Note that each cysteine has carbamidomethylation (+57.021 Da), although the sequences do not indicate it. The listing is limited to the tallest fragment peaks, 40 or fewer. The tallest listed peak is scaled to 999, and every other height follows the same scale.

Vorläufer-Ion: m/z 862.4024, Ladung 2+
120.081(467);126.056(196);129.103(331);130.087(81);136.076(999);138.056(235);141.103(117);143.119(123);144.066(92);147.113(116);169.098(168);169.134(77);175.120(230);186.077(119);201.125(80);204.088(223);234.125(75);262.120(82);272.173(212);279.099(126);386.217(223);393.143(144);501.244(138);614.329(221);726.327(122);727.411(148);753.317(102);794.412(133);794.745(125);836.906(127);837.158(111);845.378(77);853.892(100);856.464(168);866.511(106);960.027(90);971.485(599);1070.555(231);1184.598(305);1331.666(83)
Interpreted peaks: immonium Y = 136.076, y8 = 971.485, immonium F = 120.081, y10 = 1184.598, y9 = 1070.555, y1 = 175.120, y3 = 386.217, y5 = 614.329, y2 = 272.173, y7 = 856.464, y6 = 727.411, b3 = 393.143, y4 = 501.244, b2 = 279.099, b6 = 753.317, parent-NH3++ = 853.892, y11 = 1331.666, int. NF = 262.120, int. NF-CO = 234.125
Candidate: YDNFNVDEIIDNPR
P(correct): 99%
Calculated monoisotopic mass: 1722.7849 Da | Share of listed intensity explained: 62% | Bond coverage: 12 of 13 | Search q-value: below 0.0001 | Protein match: Uncharacterized protein (692619, A0A8R2M5A9) | Location: 56-69 | Neutral mass: 1722.790 Da

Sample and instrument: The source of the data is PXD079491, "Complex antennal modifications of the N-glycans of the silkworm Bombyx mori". Taxonomy: Bombyx mori. Conditions of this sample: extract: HILIC glycopeptide enrichment, trypsin in-solution digest. Digestion protease: trypsin. Instrument: Q Exactive HF (fragmentation by HCD).